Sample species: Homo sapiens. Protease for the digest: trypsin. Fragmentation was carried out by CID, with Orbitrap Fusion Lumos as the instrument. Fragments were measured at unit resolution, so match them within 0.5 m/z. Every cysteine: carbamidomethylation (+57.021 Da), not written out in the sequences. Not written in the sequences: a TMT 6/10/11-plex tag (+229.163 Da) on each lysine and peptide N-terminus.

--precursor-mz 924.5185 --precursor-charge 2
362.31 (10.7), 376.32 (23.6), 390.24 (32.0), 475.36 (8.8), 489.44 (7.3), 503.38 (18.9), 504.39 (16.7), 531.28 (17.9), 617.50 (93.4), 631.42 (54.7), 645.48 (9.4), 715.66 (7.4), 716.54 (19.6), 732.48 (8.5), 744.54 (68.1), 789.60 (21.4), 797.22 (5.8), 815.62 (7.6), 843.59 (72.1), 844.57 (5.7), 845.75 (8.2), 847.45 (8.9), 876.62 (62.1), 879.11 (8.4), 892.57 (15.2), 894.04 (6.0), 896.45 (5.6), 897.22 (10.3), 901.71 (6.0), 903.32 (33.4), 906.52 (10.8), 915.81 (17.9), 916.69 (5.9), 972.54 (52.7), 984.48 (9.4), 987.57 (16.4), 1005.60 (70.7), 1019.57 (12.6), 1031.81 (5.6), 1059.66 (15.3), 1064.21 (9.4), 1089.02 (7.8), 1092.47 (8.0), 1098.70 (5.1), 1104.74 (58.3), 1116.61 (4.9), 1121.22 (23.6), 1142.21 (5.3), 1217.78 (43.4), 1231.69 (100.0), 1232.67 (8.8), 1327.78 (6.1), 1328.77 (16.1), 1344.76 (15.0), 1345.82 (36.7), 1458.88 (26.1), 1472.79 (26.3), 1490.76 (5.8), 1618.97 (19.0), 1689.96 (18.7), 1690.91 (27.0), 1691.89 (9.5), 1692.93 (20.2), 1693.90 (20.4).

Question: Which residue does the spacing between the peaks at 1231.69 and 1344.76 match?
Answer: It works out to 113.07, which fits leucine or isoleucine (L/I) (residue mass 113.08).

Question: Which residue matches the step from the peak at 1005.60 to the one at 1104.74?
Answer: With a residue mass of 99.07, valine (V) matches the gap of 99.14.

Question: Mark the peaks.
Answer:
376.32	y1
504.39	y2
617.50	y3
732.48	y4
789.60	y5
876.62	y6
1005.60	y7
1104.74	y8
1217.78	y9
1345.82	y10
1458.88	y11
390.24	b1
503.38	b2
631.42	b3
744.54	b4
843.59	b5
972.54	b6
1059.66	b7
1116.61	b8
1231.69	b9
1344.76	b10
1472.79	b11
987.57	y7-H2O
1328.77	y10-NH3
1098.70	b8-H2O
362.31	a1
475.36	a2
716.54	a4
815.62	a5
915.81	parent-H2O^2
844.57	b5 13C
1232.67	b9 13C

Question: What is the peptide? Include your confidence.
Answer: CIQLVESGDLQK (99%)